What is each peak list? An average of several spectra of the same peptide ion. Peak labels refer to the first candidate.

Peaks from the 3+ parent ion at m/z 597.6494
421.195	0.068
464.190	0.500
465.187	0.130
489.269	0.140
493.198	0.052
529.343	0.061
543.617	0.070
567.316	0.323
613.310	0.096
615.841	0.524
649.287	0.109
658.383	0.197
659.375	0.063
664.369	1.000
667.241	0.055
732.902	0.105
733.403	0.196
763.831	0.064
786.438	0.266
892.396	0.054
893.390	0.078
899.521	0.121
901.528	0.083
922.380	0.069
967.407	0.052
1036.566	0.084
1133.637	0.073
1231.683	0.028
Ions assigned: y4 (529.343) | y5 +E (658.383) | y6 +Q (786.438) | y7 +I (899.521) | y8 +H (1036.566) | y9 +P (1133.637) | y9++ (567.316) | y10++ +P (615.841) | y11++ +P (664.369) | y12++ +H (732.902) | b3 +YYH (464.190) | b7 (892.396) | b3 13C (465.187)
Candidate sequences:
1) YYHPPPHIQEQLLR (very strong)
Mods: none
Molecular formula: C84H123N23O21
Stretches of unproven order: Q11-R14

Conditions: organism=Zea mays. Ions fragmented via CID.